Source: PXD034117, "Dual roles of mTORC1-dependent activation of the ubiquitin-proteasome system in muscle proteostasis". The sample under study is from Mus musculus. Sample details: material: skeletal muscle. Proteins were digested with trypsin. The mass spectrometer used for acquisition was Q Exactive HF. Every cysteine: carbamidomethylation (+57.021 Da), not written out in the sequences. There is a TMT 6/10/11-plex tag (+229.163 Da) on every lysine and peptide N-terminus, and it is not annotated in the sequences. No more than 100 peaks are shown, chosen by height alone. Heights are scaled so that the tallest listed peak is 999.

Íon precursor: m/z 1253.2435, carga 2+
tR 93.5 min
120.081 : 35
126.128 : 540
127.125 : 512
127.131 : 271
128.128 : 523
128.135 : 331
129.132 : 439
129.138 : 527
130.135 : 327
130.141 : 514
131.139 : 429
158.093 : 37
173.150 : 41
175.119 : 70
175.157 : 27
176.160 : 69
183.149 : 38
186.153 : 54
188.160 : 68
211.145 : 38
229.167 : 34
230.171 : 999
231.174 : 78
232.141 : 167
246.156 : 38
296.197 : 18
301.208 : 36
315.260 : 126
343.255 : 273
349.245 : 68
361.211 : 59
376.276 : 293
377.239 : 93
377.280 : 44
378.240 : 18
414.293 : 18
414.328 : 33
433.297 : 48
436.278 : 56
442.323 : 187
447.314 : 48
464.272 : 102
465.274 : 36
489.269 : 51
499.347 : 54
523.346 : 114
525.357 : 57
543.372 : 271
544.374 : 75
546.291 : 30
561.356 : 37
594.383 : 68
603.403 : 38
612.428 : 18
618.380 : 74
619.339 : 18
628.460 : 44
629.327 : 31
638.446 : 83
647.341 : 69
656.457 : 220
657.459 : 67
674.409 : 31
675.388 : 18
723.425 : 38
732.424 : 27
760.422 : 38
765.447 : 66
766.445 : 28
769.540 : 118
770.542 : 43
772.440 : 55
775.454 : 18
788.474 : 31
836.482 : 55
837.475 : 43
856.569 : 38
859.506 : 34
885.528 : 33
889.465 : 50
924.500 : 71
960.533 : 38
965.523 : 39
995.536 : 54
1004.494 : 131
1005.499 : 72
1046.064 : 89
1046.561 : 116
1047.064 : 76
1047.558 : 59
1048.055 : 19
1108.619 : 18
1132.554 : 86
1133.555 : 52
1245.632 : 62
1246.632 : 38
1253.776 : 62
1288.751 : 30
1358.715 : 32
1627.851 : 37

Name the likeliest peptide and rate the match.
LVTLISQQATLLASNEAFK (0.99)

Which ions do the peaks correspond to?
imm F 120.081, reporter 126.128, reporter 127.125, reporter 127.131, reporter 128.128, reporter 128.135, reporter 129.132, reporter 129.138, reporter 130.135, reporter 130.141, reporter 131.139, whole tag 230.171, whole tag 13C 231.174, a1 315.260, b1 343.255, y1 376.276, y1 13C 377.280, a2 414.328, b2 442.323, y2 523.346, b3-H2O 525.357, b3 543.372, b3 13C 544.374, y3 594.383, a4 628.460, b4-H2O 638.446, b4 656.457, b4 13C 657.459, y4 723.425, b5 769.540, b5 13C 770.542, y5 837.475, b6 856.569, y6 924.500, y7 995.536, y8 1108.619

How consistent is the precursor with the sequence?
Compared with the calculated m/z (1253.2383), the error amounts to +4.2 ppm.